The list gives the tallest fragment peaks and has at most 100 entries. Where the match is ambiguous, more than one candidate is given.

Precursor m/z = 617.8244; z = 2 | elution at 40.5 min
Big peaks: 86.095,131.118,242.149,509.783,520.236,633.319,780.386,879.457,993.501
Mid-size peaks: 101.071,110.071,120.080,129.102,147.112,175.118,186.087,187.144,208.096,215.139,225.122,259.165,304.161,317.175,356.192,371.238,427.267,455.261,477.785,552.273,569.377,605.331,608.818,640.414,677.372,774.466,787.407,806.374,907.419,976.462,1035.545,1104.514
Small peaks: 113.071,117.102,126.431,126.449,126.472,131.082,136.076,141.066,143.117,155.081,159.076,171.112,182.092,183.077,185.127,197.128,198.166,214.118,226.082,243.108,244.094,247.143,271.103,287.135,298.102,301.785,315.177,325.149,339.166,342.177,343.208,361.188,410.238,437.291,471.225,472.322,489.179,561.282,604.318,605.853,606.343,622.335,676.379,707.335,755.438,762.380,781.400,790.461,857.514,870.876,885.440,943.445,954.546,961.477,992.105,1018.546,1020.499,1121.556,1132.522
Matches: {"LQNVFISEER": "99%"}
Theoretical neutral mass: 1233.6354 Da
Precursor mass error: -0.9 ppm
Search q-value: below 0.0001
Organism: Sordaria macrospora
Labelled peaks: y1 175.118, y2 304.161, y4 520.236, y5 633.319, y6 780.386, y7 879.457, y8 993.501, y9 1121.556, y9(2+) 561.282, b2 242.149, b3 356.192, b4 455.261, y2-NH3 287.135, y6-H2O 762.380, y9-H2O(2+) 552.273, b2-NH3 225.122, b3-NH3 339.166, a4 427.267, prec-H2O(2+) 608.818, int NV 214.118, int QN 243.108, int VF 247.143, int QNV 342.177, int NVF 361.188, immonium L/I 86.095, immonium Q 101.071, immonium F 120.080

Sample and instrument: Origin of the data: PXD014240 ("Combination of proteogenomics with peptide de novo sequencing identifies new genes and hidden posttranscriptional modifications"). Sample: Sordaria macrospora. The sample: strain: R19027 (wild type); genotype: wild type; genome: PRJNA391581; material: mycelium; time: 7 days; medium: BMM liquid medium; method: trypsin digestion, pH 8. Proteins were proteolysed with trypsin.